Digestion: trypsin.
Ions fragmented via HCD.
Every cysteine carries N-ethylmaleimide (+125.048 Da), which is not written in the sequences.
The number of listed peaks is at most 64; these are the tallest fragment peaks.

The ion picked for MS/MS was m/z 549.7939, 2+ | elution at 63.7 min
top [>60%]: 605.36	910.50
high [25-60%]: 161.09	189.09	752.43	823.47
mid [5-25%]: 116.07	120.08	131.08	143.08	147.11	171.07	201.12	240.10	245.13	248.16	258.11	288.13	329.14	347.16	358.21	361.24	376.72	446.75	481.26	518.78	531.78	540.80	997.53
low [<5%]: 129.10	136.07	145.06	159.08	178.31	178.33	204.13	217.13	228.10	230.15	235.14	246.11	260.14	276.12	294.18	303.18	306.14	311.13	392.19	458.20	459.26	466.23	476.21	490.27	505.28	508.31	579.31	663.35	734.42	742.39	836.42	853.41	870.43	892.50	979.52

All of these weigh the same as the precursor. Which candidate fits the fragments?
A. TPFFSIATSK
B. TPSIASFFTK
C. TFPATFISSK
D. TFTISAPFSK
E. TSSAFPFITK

Option E, TSSAFPFITK. b and y ion matches: 2 for A, 3 for B, 2 for C, 2 for D and 14 for E.

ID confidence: very high
Interpreted peaks: 120.08 (imm F) | 129.10 (y1-H2O) | 131.08 (SA-CO internal) | 147.11 (y1) | 159.08 (SA internal) | 161.09 (a2) | 171.07 (b2-H2O) | 189.09 (b2) | 217.13 (FP-CO internal) | 228.10 (SSA-H2O internal) | 230.15 (y2-H2O) | 245.13 (FP internal) | 246.11 (SSA internal) | 248.16 (y2) | 258.11 (b3-H2O) | 276.12 (b3) | 288.13 (SAF-H2O internal) | 294.18 (y5-H2O++) | 303.18 (y5++) | 306.14 (SAF internal) | 329.14 (b4-H2O) | 347.16 (b4) | 358.21 (PFI internal) | 361.24 (y3) | 376.72 (y6++) | 392.19 (FPF internal) | 446.75 (y8-H2O++) | 459.26 (PFIT internal) | 476.21 (b5-H2O) | 490.27 (y9-H2O++) | 505.28 (FPFI internal) | 508.31 (y4) | 605.36 (y5) | 734.42 (y6-H2O) | 752.43 (y6) | 823.47 (y7) | 892.50 (y8-H2O) | 910.50 (y8) | 979.52 (y9-H2O) | 997.53 (y9)